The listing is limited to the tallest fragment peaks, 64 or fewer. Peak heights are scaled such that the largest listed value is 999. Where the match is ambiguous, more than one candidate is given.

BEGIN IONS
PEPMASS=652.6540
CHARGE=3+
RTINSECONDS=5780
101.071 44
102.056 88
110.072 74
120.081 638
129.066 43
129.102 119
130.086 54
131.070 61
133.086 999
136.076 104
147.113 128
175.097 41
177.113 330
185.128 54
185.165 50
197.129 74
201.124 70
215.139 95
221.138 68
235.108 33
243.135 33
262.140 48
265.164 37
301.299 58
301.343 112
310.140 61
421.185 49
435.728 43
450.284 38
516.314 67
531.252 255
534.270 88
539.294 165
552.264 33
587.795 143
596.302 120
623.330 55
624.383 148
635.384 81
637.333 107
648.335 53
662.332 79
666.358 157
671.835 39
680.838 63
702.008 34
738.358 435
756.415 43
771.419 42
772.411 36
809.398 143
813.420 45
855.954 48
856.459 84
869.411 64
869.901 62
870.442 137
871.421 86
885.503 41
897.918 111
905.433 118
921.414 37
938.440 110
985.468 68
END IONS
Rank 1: VPVGDQPPDIEFQIRDM
Posterior probability: 99%
Modified residues: none
Bonds covered: 8 of 16
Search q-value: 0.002
Source protein: Dynamin-1 (Dnm1, P39053)
Protein's organism: Mus musculus
Observed mass: 1954.940 Da
Termini: one end was not made by the enzyme
Order taken from the database: V1-P2, V3-Q6, P7-D9, R15-M17
Marked peaks: 421.185 -> y3+; 534.270 -> y4+; 662.332 -> y5+; 809.398 -> y6+; 938.440 -> y7+; 680.838 -> y11++; 197.129 -> b2+; 596.302 -> b6+; 905.433 -> b9+; 921.414 -> y7-NH3+; 671.835 -> y11-H2O++; 871.421 -> y15-H2O++; 310.140 -> int. PPD; 552.264 -> int. PPDIE; 101.071 -> immonium Q; 102.056 -> immonium E; 120.081 -> immonium F

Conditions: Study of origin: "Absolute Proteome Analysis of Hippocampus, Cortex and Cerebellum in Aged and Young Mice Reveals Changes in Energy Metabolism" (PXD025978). The material is from Mus musculus. Experimental condition: strain: C57BL/10J; extract: SDS lysate, MED FASP LysC and trypsin digest. Peptides were produced with trypsin as the protease. For these measurements the instrument was Q Exactive HF and fragmentation was done by HCD.